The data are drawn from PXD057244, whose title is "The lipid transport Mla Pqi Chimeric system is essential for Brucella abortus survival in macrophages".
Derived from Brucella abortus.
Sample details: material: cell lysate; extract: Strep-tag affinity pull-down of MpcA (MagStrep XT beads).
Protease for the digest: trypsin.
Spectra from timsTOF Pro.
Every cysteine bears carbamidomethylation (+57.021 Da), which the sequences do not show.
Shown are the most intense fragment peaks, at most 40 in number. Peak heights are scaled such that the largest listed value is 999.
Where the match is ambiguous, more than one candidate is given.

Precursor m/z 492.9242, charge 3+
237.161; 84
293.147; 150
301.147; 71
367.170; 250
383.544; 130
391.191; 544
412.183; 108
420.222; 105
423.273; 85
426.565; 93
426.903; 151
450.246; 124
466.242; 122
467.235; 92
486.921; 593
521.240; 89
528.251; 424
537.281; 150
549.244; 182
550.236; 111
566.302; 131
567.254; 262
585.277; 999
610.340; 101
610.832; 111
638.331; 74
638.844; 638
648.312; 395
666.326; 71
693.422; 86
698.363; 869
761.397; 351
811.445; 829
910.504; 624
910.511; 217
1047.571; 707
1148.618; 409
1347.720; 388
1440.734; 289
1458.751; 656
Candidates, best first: {"EAGATHVILGHSER": 0.99}
Modified residues: none
Elemental formula: C62H101N21O21
Calculated monoisotopic mass: 1475.7481 Da
Precursor error: +1.8 ppm
Share of listed intensity explained: 70%
Species: Brucella abortus
Peak labels:
y3+: 391.19
y4+: 528.25
y5+: 585.28
y6+: 698.36
y7+: 811.45
y8+: 910.51
y9+: 1047.57
y10+: 1148.62
y11++: 610.34
y12++: 638.84
y13+: 1347.72
b6+: 567.25
b7+: 666.33
y10-NH3++: 566.30
b5-H2O+: 412.18
b6-H2O+: 549.24
b7-H2O+: 648.31
b8-H2O+: 761.40
a7+: 638.33
parent-H2O+++: 486.92